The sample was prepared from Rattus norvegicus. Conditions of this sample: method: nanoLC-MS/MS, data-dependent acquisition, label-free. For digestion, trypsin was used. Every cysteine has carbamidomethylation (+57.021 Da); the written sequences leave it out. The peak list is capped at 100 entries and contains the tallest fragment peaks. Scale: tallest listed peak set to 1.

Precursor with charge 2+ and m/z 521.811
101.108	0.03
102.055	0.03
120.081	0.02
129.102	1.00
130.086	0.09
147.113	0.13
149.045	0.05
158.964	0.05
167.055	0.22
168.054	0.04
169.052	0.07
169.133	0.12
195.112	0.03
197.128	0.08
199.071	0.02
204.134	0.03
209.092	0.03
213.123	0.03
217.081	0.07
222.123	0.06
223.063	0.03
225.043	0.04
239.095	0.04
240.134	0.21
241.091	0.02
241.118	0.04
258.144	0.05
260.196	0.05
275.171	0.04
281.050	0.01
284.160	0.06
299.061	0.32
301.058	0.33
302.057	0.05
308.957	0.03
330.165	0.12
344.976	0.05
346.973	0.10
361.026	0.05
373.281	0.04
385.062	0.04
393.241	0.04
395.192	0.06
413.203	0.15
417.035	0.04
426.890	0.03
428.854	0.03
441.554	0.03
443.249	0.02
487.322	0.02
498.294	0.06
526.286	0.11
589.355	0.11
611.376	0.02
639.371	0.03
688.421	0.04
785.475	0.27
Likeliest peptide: KEPVSELLK, probability 99%
Modifications: none
Molecular formula: C47H83N11O15
Share of listed intensity explained: 52%
Bonds covered: 6 of 8
Protein: Cathepsin D (Ctsd, P24268)
Location: 64-72
Taxon: Rattus norvegicus
Termini: one end was not made by the enzyme
Order taken from the database: K1-E2, S5-E6
Explained peaks:
| m/z | ion |
|---|---|
| 101.108 | a1 |
| 102.055 | immonium E |
| 129.102 | y1-H2O |
| 130.086 | y1-NH3 |
| 147.113 | y1 |
| 240.134 | b2-H2O |
| 241.118 | b2-NH3 |
| 258.144 | b2 |
| 260.196 | y2 |
| 284.160 | int(PVS) |
| 330.165 | int(SEL) |
| 373.281 | y3 |
| 393.241 | y7++ |
| 413.203 | int(EPVS) |
| 443.249 | int(SELL) |
| 526.286 | int(PVSEL) |
| 589.355 | y5 |
| 639.371 | int(PVSELL) |
| 688.421 | y6 |
| 785.475 | y7 |